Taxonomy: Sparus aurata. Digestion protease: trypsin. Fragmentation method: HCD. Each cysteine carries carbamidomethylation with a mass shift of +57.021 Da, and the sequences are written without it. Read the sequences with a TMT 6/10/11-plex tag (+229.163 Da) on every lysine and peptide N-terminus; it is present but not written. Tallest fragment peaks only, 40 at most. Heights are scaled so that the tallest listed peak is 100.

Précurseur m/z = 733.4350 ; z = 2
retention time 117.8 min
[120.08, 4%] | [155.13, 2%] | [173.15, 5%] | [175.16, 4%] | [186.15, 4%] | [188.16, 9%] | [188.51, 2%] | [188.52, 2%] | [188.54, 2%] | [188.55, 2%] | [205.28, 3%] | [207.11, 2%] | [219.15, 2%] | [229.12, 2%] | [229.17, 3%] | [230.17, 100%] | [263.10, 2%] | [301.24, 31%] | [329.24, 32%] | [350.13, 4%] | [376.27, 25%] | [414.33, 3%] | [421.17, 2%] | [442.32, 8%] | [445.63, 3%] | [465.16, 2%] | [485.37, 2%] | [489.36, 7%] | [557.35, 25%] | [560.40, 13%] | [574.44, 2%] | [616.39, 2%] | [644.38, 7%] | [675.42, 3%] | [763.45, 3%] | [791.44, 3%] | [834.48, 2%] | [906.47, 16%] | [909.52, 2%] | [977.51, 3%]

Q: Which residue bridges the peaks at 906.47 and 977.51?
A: Measured gap 71.04 versus residue mass 71.04: a match to alanine (A).

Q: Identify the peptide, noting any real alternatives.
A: {"VLDSFDAIK": "99%"}

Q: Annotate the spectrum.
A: 230.17 = cleaved tag | 329.24 = b1 | 301.24 = a1 | 557.35 = b3 | 376.27 = y1 | 906.47 = b6 | 560.40 = y3 | 442.32 = b2 | 489.36 = y2 | 644.38 = b4 | 350.13 = internal-DSF | 120.08 = imm F | 763.45 = a5 | 414.33 = a2 | 977.51 = b7 | 675.42 = y4 | 791.44 = b5 | 909.52 = y6 | 616.39 = a4 | 229.12 = internal-LD | 263.10 = internal-FD | 465.16 = internal-DSFD | 421.17 = internal-SFDA

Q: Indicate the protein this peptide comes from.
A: Carbonic anhydrase (cahz, A0A671VMP8), residues 159 to 167.